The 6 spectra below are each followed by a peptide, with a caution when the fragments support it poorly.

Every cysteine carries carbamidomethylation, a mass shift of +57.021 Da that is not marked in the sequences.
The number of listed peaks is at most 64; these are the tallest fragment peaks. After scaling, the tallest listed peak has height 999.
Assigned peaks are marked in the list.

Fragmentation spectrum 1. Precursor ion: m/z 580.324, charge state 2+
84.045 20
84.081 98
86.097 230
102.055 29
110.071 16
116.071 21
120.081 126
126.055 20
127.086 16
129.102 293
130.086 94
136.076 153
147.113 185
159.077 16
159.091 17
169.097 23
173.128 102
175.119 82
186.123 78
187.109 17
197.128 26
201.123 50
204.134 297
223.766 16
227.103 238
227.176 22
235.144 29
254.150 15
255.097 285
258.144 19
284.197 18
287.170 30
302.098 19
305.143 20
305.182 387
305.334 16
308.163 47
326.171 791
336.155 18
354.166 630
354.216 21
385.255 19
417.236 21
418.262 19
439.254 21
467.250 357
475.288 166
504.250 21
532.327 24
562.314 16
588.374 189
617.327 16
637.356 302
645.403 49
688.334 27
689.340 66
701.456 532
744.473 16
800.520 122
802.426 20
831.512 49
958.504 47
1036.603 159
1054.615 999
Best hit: no confident match

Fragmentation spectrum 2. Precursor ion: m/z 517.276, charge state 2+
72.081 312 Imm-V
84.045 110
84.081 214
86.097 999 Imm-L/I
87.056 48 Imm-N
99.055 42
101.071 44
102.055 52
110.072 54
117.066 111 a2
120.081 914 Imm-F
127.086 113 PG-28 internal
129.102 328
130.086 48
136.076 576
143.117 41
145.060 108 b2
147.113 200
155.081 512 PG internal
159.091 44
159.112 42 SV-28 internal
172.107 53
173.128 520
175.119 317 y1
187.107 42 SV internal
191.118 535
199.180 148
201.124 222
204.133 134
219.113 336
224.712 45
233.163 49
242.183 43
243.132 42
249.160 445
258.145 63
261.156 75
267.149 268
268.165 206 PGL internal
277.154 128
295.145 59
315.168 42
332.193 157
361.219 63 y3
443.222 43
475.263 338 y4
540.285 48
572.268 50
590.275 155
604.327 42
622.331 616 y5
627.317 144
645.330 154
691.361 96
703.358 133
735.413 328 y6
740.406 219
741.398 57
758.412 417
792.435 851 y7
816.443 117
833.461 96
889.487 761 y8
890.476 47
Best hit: GSPGLFNSVR
Probability correct: 0.98
Could also be: none
Residues whose order the peaks leave open: G1-S2, S8-V9

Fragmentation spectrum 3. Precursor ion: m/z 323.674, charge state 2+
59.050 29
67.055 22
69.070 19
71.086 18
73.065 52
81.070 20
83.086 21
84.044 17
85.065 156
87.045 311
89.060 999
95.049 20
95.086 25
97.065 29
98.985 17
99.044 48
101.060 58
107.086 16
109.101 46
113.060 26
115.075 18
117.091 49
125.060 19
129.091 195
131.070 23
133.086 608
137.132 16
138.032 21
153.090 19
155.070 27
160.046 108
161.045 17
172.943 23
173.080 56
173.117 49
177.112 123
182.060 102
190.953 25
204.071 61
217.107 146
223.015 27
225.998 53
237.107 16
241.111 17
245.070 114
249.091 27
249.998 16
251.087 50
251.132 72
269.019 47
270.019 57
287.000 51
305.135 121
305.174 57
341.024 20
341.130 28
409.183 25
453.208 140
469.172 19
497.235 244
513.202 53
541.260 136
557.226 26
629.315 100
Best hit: unassigned

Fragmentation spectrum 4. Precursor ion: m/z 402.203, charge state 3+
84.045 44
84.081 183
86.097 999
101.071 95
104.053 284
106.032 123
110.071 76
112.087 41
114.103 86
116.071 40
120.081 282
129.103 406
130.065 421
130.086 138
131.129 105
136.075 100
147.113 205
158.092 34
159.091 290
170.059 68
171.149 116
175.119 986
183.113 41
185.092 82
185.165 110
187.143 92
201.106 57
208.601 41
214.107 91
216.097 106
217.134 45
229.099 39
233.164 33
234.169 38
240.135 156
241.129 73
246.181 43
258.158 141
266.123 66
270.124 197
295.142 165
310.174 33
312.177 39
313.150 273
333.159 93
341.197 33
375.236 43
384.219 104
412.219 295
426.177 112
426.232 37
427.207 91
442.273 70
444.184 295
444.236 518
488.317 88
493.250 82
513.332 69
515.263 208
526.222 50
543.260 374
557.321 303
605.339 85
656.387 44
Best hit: not identified

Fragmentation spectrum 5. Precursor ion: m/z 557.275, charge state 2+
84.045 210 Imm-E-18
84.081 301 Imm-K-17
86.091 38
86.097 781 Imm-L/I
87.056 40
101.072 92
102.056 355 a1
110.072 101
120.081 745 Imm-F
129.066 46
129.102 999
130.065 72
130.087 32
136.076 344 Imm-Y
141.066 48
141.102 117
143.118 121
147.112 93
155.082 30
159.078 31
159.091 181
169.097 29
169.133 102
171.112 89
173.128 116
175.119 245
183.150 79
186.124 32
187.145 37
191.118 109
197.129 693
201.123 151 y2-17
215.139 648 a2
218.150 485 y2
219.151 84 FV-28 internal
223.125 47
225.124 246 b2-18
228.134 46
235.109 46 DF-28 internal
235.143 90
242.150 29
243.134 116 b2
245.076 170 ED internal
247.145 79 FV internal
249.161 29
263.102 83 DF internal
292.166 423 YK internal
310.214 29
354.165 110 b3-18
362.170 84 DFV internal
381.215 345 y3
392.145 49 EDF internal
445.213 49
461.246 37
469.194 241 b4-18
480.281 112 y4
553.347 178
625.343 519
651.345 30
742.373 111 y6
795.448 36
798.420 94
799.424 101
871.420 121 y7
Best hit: ELEDFVYKA
Probability correct: 0.75
Could also be: none

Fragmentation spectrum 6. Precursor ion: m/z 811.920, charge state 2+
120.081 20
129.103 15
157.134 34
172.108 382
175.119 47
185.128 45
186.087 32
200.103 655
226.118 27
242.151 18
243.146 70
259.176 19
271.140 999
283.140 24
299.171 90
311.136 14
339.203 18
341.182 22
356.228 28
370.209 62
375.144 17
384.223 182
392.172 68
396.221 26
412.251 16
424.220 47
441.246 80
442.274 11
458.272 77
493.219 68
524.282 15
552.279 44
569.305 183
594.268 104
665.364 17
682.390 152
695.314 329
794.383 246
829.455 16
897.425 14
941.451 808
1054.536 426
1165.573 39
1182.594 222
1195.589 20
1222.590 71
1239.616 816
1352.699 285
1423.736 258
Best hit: not identified

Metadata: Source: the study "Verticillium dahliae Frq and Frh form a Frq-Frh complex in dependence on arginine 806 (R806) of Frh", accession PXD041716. The sample is from Verticillium dahliae JR2. The protease used was trypsin. The instrument used was Q Exactive HF. Multiply charged fragments may be listed at their singly charged m/z, since the data were charge-deconvoluted.